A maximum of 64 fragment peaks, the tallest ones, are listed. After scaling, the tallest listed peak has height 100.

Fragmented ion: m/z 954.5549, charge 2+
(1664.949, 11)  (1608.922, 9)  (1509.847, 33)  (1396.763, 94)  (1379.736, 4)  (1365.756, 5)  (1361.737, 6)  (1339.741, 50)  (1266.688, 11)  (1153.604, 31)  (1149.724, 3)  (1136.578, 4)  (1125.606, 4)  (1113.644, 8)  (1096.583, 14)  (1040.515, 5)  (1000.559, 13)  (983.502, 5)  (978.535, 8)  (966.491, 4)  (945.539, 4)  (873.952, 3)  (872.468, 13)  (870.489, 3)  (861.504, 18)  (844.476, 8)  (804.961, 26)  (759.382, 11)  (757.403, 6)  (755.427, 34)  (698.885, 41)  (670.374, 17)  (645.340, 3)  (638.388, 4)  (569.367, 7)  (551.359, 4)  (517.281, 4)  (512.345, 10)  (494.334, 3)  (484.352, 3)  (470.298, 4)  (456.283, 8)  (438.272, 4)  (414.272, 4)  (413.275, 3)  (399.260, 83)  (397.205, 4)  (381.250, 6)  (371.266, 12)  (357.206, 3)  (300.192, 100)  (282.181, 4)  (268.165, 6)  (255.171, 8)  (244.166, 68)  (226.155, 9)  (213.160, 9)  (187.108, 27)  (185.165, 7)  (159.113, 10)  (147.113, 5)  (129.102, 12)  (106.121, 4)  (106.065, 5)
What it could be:
#1 SVIVIGPELKLNQCGLPK: 0.99
Chemical formula: C86H150N22O24S | Calculated mass: 1907.0914 Da | Mass error: +2.0 ppm | Explained intensity: 82% | From protein: DNA-directed RNA polymerase subunit beta' (rpoC, B2UQY1) | Residues: 357-374 | Organism: Akkermansia muciniphila | Order not shown by the fragments: S1-V2, P7-E8, G15-L16
Identified fragments:
(1664.949, 11) [b(16)]  (1608.922, 9) [y(15)]  (1509.847, 33) [y(14)]  (1396.763, 94) [y(13)]  (1379.736, 4) [y(13)-NH3]  (1365.756, 5) [unknown]  (1361.737, 6) [unknown]  (1339.741, 50) [y(12)]  (1266.688, 11) [unknown]  (1153.604, 31) [unknown]  (1149.724, 3) [b(11)]  (1136.578, 4) [unknown]  (1125.606, 4) [unknown]  (1113.644, 8) [y(10)]  (1096.583, 14) [unknown]  (1040.515, 5) [unknown]  (1000.559, 13) [y(9)]  (983.502, 5) [unknown]  (978.535, 8) [unknown]  (966.491, 4) [unknown]  (945.539, 4) [unknown]  (873.952, 3) [unknown]  (872.468, 13) [y(8)]  (870.489, 3) [unknown]  (861.504, 18) [y(16)²⁺]  (844.476, 8) [unknown]  (804.961, 26) [y(15)²⁺]  (759.382, 11) [y(7)]  (757.403, 6) [unknown]  (755.427, 34) [y(14)²⁺]  (698.885, 41) [y(13)²⁺]  (670.374, 17) [y(12)²⁺]  (645.340, 3) [y(6)]  (638.388, 4) [unknown]  (569.367, 7) [b(6)]  (551.359, 4) [b(6)-H2O]  (517.281, 4) [y(5)]  (512.345, 10) [b(5)]  (494.334, 3) [b(5)-H2O]  (484.352, 3) [a(5)]  (470.298, 4) [unknown]  (456.283, 8) [unknown]  (438.272, 4) [unknown]  (414.272, 4) [y(4)]  (413.275, 3) [unknown]  (399.260, 83) [b(4)]  (397.205, 4) [unknown]  (381.250, 6) [b(4)-H2O]  (371.266, 12) [a(4)]  (357.206, 3) [unknown]  (300.192, 100) [b(3)]  (282.181, 4) [b(3)-H2O]  (268.165, 6) [internal-IGP]  (255.171, 8) [unknown]  (244.166, 68) [y(2)]  (226.155, 9) [y(2)-H2O]  (213.160, 9) [internal-VI]  (187.108, 27) [b(2)]  (185.165, 7) [internal-VI-CO]  (159.113, 10) [a(2)]  (147.113, 5) [y(1)]  (129.102, 12) [y(1)-H2O]  (106.121, 4) [unknown]  (106.065, 5) [unknown]

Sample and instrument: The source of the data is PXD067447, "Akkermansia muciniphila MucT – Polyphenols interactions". Source organism: Akkermansia muciniphila ATCC BAA-835. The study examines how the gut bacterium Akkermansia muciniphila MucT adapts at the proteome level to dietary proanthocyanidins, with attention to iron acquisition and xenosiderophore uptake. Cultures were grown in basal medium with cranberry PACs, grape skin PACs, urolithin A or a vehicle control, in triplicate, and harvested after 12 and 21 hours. Sample conditions: strain: MucT (ATCC BAA-835); material: cells; medium: basal medium; treatment: vehicle control; time: 12 h. The digest was prepared with trypsin. The peptide ions were fragmented by HCD; the mass spectrometer was Orbitrap Exploris 480.